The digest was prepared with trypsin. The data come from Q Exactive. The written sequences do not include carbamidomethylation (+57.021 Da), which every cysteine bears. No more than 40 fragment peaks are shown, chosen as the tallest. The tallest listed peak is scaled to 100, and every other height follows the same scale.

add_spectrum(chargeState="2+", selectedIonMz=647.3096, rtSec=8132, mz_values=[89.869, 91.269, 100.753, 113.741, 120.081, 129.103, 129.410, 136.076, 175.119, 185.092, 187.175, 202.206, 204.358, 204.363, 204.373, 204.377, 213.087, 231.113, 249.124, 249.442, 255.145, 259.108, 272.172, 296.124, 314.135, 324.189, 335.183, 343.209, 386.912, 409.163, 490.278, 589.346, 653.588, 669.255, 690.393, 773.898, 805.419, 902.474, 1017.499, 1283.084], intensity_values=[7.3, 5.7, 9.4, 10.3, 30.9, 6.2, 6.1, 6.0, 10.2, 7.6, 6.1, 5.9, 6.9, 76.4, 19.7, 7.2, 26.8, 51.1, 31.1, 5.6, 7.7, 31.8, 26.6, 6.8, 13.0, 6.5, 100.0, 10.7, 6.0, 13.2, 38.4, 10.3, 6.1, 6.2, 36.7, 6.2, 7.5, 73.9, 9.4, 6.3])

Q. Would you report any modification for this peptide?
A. Modifications to report: none.

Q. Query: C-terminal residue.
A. The residue is arginine (R).

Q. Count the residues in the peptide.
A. 11 residues long.

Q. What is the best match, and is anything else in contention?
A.
* EFDPDTVFAPR (0.99)

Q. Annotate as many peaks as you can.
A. imm(F) 120.081, y1 175.119, int. DP-CO 185.092, int. DP 213.087, a2 249.124, y2-NH3 255.145, b2-H2O 259.108, y2 272.172, int. PDT-H2O 296.124, int. PDT 314.135, y3 343.209, y4 490.278, y5 589.346, y6 690.393, y7 805.419, y8 902.474, y9 1017.499